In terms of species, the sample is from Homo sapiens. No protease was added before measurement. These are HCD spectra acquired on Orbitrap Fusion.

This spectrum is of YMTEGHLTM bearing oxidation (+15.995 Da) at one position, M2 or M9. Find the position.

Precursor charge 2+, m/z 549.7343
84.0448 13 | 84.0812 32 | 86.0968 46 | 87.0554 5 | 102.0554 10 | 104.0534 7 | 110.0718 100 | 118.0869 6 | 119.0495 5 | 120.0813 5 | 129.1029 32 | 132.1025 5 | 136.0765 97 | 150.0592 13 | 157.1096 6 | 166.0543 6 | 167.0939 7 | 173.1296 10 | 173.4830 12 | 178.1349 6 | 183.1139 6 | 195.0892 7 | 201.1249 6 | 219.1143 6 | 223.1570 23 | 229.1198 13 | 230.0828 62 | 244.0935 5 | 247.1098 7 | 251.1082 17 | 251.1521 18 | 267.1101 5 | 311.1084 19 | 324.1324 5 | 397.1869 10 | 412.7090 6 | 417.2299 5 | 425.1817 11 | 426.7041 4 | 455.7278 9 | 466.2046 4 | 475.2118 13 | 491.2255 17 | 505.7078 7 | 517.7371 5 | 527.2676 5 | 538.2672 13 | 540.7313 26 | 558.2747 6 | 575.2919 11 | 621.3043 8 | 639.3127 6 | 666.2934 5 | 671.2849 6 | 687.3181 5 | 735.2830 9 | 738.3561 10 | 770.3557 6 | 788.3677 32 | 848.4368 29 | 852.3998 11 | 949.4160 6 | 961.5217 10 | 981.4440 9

The site is M2, and the peptide is written YM[Oxidation]TEGHLTM. y2 at 251.1082, b2 at 311.1084 and y7 at 788.3677: consistent with M2, not with M9.

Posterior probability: 0.99
Annotated peaks:
ion	m/z
Imm-H	110.07
Imm-Y	136.08
Imm-L/I	86.10
y7	788.37
precursor-H2O 2+	540.73
int HL-CO	223.16
b2	311.11
int HL	251.15
y2	251.11
b8 2+	475.21
Imm-E-H2O	84.04
y1	150.06
int TEGH	425.18
Imm-E	102.06
b6	735.28
int GH	195.09
int GH-CO	167.09
b2-CH4SO	247.11
Imm-M	104.05
y7-H2O	770.36
b6-CH4SO	671.28
y5	558.27
b8	949.42
precursor-CH4SO 2+	517.74
y6	687.32
int EGH	324.13
b8-H2O 2+	466.20